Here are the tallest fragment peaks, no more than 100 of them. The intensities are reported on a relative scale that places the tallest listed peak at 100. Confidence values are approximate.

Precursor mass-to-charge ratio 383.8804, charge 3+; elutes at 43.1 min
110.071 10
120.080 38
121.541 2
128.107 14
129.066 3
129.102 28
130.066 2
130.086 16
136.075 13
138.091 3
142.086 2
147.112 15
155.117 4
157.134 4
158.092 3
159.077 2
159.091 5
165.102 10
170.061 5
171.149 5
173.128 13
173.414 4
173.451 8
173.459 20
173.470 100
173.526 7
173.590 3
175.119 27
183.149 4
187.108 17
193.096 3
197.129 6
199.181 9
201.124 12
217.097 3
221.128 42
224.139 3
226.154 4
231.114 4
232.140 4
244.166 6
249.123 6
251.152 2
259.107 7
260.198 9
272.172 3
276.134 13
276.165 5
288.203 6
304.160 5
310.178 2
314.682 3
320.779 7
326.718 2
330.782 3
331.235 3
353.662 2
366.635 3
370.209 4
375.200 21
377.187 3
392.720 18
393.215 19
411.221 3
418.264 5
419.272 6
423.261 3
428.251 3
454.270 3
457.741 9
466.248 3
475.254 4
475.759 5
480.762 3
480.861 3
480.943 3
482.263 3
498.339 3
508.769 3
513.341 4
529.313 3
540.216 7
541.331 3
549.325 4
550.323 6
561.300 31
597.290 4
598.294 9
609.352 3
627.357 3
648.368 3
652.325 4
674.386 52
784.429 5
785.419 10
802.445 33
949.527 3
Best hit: VTFQLK[+58.0055]AER
Match confidence: 75%
Other possibilities: something unlisted [25%]
Labelled peaks: 175.12 -> y1; 304.16 -> y2; 375.20 -> y3; 561.30 -> y4; 674.39 -> y5; 802.45 -> y6; 475.25 -> y7++; 201.12 -> b2; 158.09 -> y1-NH3; 784.43 -> y6-H2O; 785.42 -> y6-NH3; 392.72 -> y6-H2O++; 393.22 -> y6-NH3++; 173.13 -> a2; 428.25 -> QLK[+58.0055] internal; 120.08 -> imm F

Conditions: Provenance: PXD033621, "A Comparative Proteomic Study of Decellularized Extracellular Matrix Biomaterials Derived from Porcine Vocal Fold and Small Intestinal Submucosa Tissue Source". The sample analysed here came from Sus scrofa. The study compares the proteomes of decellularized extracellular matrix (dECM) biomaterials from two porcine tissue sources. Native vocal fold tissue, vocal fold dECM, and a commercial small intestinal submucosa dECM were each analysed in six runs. Sample details: material: vocal fold; treatment: native (not decellularized). Digestion: trypsin. Mass spectrometer used: Orbitrap Fusion.